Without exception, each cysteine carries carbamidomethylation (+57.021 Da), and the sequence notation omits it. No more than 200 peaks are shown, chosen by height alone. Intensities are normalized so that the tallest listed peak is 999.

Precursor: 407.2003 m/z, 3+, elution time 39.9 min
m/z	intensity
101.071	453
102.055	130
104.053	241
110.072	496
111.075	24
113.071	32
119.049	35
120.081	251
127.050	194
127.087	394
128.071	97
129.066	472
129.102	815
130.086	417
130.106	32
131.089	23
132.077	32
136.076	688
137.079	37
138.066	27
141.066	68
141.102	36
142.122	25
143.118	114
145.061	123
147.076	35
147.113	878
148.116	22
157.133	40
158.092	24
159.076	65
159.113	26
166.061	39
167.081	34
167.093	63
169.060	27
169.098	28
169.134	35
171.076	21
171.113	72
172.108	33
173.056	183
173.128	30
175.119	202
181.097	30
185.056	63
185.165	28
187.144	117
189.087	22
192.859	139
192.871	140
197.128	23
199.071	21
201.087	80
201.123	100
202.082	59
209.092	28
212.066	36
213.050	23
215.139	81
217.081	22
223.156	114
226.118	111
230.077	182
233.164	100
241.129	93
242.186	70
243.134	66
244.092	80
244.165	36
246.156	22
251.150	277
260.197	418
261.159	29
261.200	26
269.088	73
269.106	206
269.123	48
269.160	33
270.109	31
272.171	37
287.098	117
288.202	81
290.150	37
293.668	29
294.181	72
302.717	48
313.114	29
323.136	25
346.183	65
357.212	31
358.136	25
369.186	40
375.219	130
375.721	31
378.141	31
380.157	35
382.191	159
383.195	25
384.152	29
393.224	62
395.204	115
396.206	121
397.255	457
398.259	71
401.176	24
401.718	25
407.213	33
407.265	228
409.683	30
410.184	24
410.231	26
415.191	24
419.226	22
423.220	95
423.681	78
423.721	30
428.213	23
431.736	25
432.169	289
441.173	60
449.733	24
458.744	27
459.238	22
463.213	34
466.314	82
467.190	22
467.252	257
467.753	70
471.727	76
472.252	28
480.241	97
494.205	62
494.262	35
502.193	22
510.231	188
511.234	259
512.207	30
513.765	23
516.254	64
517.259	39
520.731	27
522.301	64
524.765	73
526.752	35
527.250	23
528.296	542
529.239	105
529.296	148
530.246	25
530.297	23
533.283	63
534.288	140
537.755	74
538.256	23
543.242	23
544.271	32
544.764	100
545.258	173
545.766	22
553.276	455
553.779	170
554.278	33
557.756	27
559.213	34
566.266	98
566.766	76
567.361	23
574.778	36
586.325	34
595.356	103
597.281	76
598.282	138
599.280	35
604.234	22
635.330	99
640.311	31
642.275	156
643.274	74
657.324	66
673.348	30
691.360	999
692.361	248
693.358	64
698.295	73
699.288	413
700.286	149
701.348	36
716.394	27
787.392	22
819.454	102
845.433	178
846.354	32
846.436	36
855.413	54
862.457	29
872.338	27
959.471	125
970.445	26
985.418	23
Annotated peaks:
ion	m/z
y5	691.360
y1	147.113
y1-H2O	129.102
imm(Y)	136.076
y4	528.296
imm(H)	110.072
y3	397.255
y9++	553.276
y2	260.197
y1-NH3	130.086
int(YMH)	432.169
int(HL)	251.150
y7++	467.252
y5 13C	692.361
imm(M)	104.053
int(MH)	269.106
int(GD)	173.056
int(DN)	230.077
y9++ 13C	553.779
int(MHL)	382.191
y4 13C	529.296
int(GD-CO)	145.061
b3	287.098
int(HL-CO)	223.156
b5	529.239
y6	819.454
y9-NH3++	544.764
b3-H2O	269.088
y8++	524.765
y3 13C	398.259
y2-H2O	242.186
y7++ 13C	467.753
y5++	346.183
y5 13C2	693.358
y8-NH3++	516.254
int(DN-CO)	202.082
y9+++	369.186
imm(Y) 13C	137.079
y9++ 13C2	554.278
y1-H2O 13C	130.106
y9-H2O++	544.271
int(MH) 13C	270.109
b5-NH3	512.207
y7-NH3++	458.744
y2 13C	261.200
y6++	410.231
y6-NH3++	401.718
int(MHL) 13C	383.195
b5 13C	530.246
imm(H) 13C	111.075
int(GDNK)	415.191
y4 13C2	530.297
y1-NH3 13C	131.089
y1 13C	148.116
Suggested sequence: (+43.01)-AGDNKYMHLK, 99%
Modifications: carbamylation on the N-terminus; Elemental formula: C52H82N16O16S; Backbone bonds with an ion: 9 of 9; Order not shown by the fragments: none

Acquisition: Sample source (organism): Homo sapiens. Recorded for this sample: material: saliva; clinical group: healthy; fraction: 7. For digestion, trypsin was used. Frag. method: HCD.